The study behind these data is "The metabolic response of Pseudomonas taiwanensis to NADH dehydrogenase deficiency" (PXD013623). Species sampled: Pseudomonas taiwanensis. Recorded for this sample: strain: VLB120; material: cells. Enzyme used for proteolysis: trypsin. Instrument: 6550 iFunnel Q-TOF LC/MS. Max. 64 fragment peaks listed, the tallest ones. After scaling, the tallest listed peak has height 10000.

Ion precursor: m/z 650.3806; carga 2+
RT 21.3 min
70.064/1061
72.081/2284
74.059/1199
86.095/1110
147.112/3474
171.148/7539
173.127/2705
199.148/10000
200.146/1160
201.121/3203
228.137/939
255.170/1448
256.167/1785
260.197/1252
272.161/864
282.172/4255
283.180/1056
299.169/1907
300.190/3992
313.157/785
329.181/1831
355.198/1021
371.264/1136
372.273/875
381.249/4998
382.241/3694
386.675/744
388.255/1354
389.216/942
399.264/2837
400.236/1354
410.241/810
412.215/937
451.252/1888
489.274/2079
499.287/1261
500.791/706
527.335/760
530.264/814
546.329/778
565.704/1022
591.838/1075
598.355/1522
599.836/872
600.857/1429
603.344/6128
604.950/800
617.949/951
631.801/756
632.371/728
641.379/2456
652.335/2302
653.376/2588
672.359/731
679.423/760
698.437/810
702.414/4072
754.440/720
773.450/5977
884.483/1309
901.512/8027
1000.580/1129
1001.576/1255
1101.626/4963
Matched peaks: y1 (147.112); y2 (260.197); y4 (388.255); y6 (546.329); y7 (603.344); y8 (702.414); y9 (773.450); y10 (901.512); y10++ (451.252); y11 (1000.580); y11++ (500.791); y12 (1101.626); y13++ (600.857); b3 (300.190); b4 (399.264); b6 (598.355); b8 (754.440); y10-NH3 (884.483); y13-H2O++ (591.838); b4-H2O (381.249); b7-H2O (679.423); a2 (171.148); a4 (371.264); precursor-H2O++ (641.379); VT-CO internal (173.127); VT internal (201.121); VQA internal (299.169); TVQ internal (329.181); immonium V (72.081); immonium T (74.059); immonium L/I (86.095); y11 iso1 (1001.576)
Best match: VVTVQAVGGTGALK [firm, 99%]
PTMs: none
Mass error: -7.0 ppm
Matched intensity: 63%
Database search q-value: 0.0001
Neutral mass: 1298.747 Da